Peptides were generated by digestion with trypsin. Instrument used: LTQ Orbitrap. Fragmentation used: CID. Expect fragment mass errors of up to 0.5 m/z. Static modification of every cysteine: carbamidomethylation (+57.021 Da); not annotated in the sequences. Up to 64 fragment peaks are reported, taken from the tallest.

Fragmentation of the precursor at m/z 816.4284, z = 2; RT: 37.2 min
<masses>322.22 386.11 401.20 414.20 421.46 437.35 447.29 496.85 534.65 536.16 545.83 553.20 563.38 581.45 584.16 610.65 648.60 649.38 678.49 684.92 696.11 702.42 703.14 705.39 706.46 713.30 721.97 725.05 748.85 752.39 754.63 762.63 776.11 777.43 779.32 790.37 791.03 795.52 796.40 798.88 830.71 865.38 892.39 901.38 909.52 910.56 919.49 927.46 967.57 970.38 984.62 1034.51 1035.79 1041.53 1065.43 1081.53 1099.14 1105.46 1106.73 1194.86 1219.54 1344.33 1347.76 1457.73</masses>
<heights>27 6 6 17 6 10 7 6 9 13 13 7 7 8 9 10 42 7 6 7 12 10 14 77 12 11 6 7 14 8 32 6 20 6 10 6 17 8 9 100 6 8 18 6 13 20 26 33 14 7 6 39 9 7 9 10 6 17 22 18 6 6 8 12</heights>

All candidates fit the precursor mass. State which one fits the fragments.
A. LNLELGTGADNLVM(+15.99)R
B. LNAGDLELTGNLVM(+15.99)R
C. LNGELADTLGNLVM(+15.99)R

Answer: C

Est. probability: 0.99
Ions assigned:
y6	705.39
y9	1034.51
b9	927.46
y2	322.22
y8	919.49
y10	1105.46
b4	414.20
y13++	703.14
b9-H2O	909.52
b14	1457.73
y6 isotope	706.46
b7	713.30
b11-NH3	1081.53
b8-H2O	796.40
y12	1347.76
y10++	553.20
b10	984.62
a4	386.11